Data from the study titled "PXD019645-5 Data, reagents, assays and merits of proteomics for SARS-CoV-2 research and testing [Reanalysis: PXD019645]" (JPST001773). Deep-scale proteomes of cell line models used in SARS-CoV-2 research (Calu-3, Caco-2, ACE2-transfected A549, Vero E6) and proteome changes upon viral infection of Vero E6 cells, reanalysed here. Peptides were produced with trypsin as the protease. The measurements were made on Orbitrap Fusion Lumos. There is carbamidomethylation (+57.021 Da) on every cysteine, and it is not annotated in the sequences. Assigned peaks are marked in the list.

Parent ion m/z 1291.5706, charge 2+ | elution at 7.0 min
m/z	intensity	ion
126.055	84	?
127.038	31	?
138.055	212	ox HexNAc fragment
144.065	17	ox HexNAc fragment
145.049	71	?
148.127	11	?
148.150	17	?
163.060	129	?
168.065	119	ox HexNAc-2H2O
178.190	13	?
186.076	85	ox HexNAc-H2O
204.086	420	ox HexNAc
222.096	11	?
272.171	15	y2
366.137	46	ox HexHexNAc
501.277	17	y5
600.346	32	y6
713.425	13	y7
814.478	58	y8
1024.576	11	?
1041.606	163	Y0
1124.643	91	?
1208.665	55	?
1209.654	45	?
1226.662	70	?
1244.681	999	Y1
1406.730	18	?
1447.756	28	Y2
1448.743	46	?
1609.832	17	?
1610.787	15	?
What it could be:
* N(+1540.53)ITIVTGAPR (0.90)
Mods: an N-glycan of composition HexNAc2Hex7 on N1
Share of listed intensity explained: 75%
Observed mass: 2581.127 Da